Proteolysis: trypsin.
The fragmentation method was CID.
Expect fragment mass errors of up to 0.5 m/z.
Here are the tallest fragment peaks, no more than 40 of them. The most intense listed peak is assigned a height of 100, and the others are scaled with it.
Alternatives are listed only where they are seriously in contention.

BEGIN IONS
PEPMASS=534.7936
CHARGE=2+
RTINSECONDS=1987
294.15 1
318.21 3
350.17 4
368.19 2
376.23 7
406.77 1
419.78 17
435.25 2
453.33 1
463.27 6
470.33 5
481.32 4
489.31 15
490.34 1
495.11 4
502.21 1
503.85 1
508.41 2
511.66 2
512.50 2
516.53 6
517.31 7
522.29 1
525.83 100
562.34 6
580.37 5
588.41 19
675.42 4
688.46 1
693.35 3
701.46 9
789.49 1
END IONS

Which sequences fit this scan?
1. ETHLVISNR: 99%

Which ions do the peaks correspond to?
350.17 b3-H2O
368.19 b3
376.23 y3
419.78 y7 2+
463.27 b4-H2O
470.33 y8 2+
481.32 b4
489.31 y4
490.34 y4 M+1
525.83 precursor-H2O 2+
562.34 b5-H2O
580.37 b5
588.41 y5
675.42 b6-H2O
693.35 b6
701.46 y6